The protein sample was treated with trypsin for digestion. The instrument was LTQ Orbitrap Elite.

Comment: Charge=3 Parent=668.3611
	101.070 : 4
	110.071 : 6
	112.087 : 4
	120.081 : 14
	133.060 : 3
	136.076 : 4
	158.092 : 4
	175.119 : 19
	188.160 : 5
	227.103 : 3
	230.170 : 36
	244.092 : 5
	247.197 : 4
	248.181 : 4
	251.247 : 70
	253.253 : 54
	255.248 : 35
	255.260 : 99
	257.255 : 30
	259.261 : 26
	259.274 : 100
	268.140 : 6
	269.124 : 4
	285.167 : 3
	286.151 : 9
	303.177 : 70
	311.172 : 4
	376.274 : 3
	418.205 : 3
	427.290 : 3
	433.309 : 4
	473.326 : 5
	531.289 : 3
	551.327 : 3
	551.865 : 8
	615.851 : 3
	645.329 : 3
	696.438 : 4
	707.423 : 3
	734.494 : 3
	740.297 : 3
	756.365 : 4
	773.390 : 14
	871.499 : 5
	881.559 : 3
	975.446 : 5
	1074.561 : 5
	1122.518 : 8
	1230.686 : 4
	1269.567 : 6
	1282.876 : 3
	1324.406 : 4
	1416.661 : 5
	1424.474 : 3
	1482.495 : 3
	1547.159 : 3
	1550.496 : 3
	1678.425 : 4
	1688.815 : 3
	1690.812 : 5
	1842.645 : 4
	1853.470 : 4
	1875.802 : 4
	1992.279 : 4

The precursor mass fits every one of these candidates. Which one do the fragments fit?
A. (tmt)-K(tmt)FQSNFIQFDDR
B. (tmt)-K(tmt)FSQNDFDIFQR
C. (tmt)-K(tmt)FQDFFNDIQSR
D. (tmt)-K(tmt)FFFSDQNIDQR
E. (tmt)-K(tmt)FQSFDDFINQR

Best fit: D
Matched ions (b and y): 4 for A, 5 for B, 4 for C, 14 for D and 5 for E.

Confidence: 90%
Fragment matches:
mz,ion
101.070,imm Q
112.087,imm R-NH3
120.081,imm F
158.092,y1-NH3+
175.119,y1+
230.170,intact tag
285.167,y2-H2O+
286.151,y2-NH3+
303.177,y2+
418.205,y3+
531.289,y4+
615.851,b6++
645.329,y5+
734.494,b2+
756.365,y6-NH3+
773.390,y6+
881.559,b3+
975.446,y8+
1122.518,y9+
1230.686,b6+
1269.567,y10+
1416.661,y11+